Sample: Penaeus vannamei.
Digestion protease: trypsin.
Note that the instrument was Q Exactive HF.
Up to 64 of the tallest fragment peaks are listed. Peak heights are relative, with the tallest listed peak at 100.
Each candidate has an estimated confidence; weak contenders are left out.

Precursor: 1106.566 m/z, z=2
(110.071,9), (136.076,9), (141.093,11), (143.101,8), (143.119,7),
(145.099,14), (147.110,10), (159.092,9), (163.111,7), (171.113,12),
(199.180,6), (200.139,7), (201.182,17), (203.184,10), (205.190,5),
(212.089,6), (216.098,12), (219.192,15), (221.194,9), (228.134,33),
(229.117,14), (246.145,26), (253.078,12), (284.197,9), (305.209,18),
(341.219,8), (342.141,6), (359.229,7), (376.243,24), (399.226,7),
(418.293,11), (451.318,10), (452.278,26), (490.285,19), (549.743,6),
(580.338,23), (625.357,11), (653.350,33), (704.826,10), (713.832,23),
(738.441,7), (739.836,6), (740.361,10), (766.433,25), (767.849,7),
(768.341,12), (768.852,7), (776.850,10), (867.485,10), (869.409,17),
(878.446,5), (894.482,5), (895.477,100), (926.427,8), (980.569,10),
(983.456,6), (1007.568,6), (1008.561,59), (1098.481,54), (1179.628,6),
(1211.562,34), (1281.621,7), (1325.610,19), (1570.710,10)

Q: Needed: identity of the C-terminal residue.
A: Leucine or isoleucine, i.e. L/I.

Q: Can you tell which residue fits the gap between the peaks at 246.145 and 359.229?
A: A residue mass of 113.084, that of leucine or isoleucine (L/I), matches the observed gap of 113.084.

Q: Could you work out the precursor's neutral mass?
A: The expression (m/z − 1.00728) × 2 evaluates to 2211.117 Da.

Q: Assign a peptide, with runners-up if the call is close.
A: [iTRAQ8plex]-FQC[Carbamidomethyl]EGGDINTSGIGLINI
Certainty: 99%

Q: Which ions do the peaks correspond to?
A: 246.145 (y2) | 359.229 (y3) | 452.278 (b1) | 580.338 (b2) | 740.361 (b3) | 869.409 (b4) | 926.427 (b5) | 983.456 (b6) | 1098.481 (b7) | 1211.562 (b8) | 1325.610 (b9) | 1570.710 (b12) | 228.134 (y2-H2O) | 229.117 (y2-NH3) | 341.219 (y3-H2O) | 284.197 (int IGL)

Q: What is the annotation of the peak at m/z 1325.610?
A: mz=1325.610; ion=b9; description=the first 9 residues (FQCEGGDIN), charge 1+